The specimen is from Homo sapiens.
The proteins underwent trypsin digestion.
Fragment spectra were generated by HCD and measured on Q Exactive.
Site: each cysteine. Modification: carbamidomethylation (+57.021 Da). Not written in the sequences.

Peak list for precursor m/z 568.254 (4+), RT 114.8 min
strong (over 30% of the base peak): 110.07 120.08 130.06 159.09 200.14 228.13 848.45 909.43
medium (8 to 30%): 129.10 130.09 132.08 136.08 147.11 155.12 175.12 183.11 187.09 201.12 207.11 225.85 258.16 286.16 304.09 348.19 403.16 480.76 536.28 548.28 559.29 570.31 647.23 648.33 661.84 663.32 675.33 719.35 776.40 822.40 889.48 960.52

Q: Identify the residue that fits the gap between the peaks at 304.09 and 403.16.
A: Difference 99.07, in line with valine (V) (residue mass 99.07).

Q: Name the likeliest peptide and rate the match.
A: N[+0.9840]GMVEDWDSFQAILDHTYK [0.95]

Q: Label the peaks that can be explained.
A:
110.07	imm. H
120.08	imm. F
129.10	y1-H2O
130.09	y1-NH3
136.08	imm. Y
147.11	y1
159.09	imm. W
304.09	b3
403.16	b4
480.76	y8(2+)
536.28	y9-NH3(2+)
548.28	y4
647.23	b6
661.84	y11(2+)
663.32	y5
719.35	y12(2+)
776.40	y6
889.48	y7
960.52	y8

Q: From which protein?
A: Actin-like protein 6A (ACTL6A, O96019), residues 90 to 108.

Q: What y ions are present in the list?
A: y1, y4, y5, y6, y7, y8, y11 and y12.

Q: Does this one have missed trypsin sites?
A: It has none.